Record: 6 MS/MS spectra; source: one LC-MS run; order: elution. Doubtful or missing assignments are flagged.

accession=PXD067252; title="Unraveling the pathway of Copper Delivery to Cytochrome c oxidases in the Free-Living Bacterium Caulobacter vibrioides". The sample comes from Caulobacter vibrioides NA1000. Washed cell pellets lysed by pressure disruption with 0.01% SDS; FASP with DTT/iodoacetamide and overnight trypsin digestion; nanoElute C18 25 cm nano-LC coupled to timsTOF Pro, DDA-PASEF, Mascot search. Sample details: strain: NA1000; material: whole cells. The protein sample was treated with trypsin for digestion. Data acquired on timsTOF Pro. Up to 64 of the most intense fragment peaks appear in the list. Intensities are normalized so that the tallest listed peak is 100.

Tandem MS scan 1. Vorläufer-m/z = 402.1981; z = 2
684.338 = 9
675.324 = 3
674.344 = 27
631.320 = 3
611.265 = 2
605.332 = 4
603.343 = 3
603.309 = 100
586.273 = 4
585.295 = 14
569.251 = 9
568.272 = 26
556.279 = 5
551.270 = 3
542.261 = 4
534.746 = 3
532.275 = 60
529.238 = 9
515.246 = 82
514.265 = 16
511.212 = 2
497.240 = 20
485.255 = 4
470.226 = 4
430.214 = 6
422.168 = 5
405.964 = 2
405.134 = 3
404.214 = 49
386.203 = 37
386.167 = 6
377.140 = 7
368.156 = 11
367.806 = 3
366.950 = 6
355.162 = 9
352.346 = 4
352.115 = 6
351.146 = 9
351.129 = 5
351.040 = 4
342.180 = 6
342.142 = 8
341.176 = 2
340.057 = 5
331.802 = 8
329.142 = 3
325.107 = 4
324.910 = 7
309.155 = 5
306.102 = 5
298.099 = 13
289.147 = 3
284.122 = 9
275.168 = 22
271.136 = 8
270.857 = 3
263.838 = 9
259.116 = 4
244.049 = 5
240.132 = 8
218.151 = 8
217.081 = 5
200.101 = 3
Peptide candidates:
1. EAAQEGAK (99%)
Share of listed intensity explained: 58%
Backbone bonds with an ion: 6 of 7
Annotated peaks: 218.151 y2 | 275.168 y3 | 404.214 y4 | 532.275 y5 | 603.309 y6 | 674.344 y7 | 386.203 y4-H2O | 514.265 y5-H2O | 515.246 y5-NH3 | 585.295 y6-H2O | 586.273 y6-NH3 | 511.212 b5-H2O | 329.142 AQE internal | 386.167 AQEG internal

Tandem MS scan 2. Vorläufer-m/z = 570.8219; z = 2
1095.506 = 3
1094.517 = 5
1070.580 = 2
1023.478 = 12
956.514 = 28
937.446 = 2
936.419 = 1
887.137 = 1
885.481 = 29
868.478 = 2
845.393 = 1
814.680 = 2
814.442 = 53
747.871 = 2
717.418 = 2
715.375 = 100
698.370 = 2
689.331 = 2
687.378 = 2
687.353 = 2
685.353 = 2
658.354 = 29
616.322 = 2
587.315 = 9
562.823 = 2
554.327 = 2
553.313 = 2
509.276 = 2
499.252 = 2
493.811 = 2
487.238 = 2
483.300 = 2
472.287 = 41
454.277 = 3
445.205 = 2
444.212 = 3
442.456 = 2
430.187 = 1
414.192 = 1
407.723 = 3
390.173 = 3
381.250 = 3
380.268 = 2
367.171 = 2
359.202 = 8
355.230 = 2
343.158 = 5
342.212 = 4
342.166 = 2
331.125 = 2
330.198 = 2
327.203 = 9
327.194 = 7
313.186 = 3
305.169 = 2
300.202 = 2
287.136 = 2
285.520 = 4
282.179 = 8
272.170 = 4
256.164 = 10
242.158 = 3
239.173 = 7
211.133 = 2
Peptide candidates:
1. ALAAVGADLSPR (65%)
2. AIAAVGADLSPR (30%)
Leucine and isoleucine cannot be told apart here.
Annotated peaks under the best match: 272.170 y2 | 359.202 y3 | 472.287 y4 | 587.315 y5 | 658.354 y6 | 715.375 y7 | 814.442 y8 | 407.723 y8(2+) | 885.481 y9 | 956.514 y10 | 256.164 b3 | 327.203 b4 | 483.300 b6 | 554.327 b7 | 454.277 y4-H2O

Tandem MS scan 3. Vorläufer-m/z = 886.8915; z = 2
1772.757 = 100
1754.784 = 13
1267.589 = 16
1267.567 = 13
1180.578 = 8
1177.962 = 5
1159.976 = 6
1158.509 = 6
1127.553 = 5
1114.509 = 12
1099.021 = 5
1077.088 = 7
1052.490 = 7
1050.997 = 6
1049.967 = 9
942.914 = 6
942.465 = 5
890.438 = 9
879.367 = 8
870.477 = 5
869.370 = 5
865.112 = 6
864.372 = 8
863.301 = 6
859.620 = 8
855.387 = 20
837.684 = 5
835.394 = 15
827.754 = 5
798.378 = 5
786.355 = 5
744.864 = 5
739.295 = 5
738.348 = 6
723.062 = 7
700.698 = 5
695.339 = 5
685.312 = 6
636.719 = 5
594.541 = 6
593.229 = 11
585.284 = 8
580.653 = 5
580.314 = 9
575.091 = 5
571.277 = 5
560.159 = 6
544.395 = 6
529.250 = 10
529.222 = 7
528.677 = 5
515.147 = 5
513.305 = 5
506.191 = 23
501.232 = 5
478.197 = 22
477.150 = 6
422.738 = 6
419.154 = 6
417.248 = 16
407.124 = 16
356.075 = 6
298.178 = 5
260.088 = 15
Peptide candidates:
1. SDGM[+15.9949]VSQDELDYLER (99%)
Share of listed intensity explained: 23%
Backbone bonds with an ion: 8 of 14
Annotated peaks: 417.248 y3 | 580.314 y4 | 695.339 y5 | 1052.490 y8 | 1267.589 y10 | 260.088 b3 | 407.124 b4 | 506.191 b5 | 593.229 b6 | 478.197 a5

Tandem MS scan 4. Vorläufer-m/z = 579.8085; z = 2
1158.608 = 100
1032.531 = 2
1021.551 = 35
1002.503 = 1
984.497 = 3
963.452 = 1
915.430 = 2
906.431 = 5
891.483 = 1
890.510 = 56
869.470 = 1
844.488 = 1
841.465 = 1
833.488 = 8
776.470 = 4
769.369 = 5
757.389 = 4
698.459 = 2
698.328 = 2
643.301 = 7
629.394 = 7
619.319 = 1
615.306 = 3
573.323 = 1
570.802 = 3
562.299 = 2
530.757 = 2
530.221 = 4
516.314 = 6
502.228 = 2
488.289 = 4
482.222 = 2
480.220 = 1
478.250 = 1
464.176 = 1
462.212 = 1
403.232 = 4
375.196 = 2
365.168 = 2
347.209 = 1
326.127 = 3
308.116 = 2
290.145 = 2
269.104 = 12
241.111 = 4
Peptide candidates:
1. HMGGFILIDR (99%)
Share of listed intensity explained: 84%
Backbone bonds with an ion: 9 of 9
Annotated peaks: 290.145 y2 | 403.232 y3 | 516.314 y4 | 629.394 y5 | 776.470 y6 | 833.488 y7 | 890.510 y8 | 1021.551 y9 | 269.104 b2 | 326.127 b3 | 530.221 b5 | 643.301 b6 | 869.470 b8 | 984.497 b9 | 308.116 b3-H2O | 241.111 a2 | 615.306 a6 | 570.802 precursor-H2O(2+) | 1158.608 precursor
Looks chimeric with: VTFLDTPGHAAFSSMR/3 at m/z 579.62, with 480.220 y4 | 698.328 y6 | 769.369 y7 | 906.431 y8 | 963.452 y9

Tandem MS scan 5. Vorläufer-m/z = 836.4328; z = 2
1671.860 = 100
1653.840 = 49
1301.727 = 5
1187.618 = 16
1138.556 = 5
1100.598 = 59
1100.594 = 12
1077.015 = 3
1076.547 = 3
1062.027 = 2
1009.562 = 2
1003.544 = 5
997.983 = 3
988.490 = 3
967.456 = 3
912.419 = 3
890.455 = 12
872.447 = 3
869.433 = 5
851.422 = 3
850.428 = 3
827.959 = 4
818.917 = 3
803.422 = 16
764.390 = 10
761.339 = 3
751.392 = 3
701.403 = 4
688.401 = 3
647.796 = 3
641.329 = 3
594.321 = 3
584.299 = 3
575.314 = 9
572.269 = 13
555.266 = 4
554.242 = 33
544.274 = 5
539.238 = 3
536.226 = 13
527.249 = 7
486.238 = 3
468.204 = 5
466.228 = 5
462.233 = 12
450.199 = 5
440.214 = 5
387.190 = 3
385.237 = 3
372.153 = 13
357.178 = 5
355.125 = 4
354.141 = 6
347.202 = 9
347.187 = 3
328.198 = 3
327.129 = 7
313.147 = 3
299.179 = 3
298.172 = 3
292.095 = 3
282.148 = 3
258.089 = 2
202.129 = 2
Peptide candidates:
1. QGGELSPLSDILDATR (99%)
Share of listed intensity explained: 49%
Backbone bonds with an ion: 10 of 15
Annotated peaks: 347.202 y3 | 462.233 y4 | 575.314 y5 | 688.401 y6 | 803.422 y7 | 890.455 y8 | 1003.544 y9 | 1100.594 y10 | 1187.618 y11 | 594.321 y11(2+) | 372.153 b4 | 572.269 b6 | 869.433 b9 | 872.447 y8-H2O | 354.141 b4-H2O | 355.125 b4-NH3 | 468.204 b5-NH3 | 764.390 b8-H2O | 851.422 b9-H2O | 544.274 a6 | 1671.860 precursor | 357.178 GGEL internal | 387.190 GELS internal

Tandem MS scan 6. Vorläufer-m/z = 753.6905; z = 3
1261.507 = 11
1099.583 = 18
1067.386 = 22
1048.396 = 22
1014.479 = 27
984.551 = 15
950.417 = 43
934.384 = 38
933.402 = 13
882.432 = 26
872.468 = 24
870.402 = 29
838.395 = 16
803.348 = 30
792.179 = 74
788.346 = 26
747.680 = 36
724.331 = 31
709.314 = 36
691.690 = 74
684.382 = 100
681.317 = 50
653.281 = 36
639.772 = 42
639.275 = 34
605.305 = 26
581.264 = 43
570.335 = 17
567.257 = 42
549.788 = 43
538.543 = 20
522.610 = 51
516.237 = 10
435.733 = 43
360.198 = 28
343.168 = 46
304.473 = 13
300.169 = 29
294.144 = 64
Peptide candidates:
1. QC[+57.0215]RDELMDLDLWNPLGQR (90%)
Share of listed intensity explained: 29%
Backbone bonds with an ion: 6 of 17
Annotated peaks: 360.198 y3 | 570.335 y5 | 684.382 y6 | 435.733 y7(2+) | 549.788 y9(2+) | 933.402 b7 | 581.264 b9(2+) | 788.346 b12(2+) | 343.168 y3-NH3 | 747.680 precursor-H2O(3+)